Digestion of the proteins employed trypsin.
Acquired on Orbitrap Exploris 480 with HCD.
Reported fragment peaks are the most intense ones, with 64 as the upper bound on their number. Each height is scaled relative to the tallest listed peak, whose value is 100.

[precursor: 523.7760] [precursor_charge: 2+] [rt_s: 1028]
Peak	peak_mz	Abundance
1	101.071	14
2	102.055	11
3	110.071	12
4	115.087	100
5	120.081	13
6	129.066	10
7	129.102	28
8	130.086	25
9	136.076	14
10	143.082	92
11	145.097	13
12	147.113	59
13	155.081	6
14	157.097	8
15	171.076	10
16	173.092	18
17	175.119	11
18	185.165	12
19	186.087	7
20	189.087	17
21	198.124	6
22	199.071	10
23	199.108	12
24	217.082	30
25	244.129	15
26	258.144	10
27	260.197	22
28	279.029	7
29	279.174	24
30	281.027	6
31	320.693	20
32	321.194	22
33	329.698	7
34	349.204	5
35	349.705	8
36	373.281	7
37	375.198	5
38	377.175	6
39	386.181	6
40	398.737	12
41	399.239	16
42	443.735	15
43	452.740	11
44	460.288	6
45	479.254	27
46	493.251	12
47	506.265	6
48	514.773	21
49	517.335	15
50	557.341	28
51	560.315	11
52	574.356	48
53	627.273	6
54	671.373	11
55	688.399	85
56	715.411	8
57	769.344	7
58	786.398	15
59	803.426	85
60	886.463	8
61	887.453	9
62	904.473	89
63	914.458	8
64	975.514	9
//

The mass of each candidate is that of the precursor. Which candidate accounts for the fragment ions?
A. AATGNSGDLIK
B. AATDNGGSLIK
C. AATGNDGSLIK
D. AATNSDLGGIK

B
Matched b and y ion counts: 9 for A, 12 for B, 10 for C and 8 for D.

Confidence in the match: 99%
What each peak is:
mz,ion
147.113,y1 +K
260.197,y2 +I
373.281,y3 +L
517.335,y5 +GS
574.356,y6 +G
688.399,y7 +N
803.426,y8 +D
904.473,y9 +T
452.740,y9^2
975.514,y10 +A
143.082,b2 +AA
244.129,b3 +T
129.102,y1-H2O
130.086,y1-NH3
671.373,y7-NH3
786.398,y8-NH3
886.463,y9-H2O
887.453,y9-NH3
443.735,y9-H2O^2
479.254,y10-H2O^2
769.344,b9-H2O
115.087,a2
514.773,precursor-H2O^2
145.097,internal-AT-CO
155.081,internal-AT-H2O
173.092,internal-AT
189.087,internal-TD-CO
199.071,internal-TD-H2O
217.082,internal-TD
258.144,internal-GSL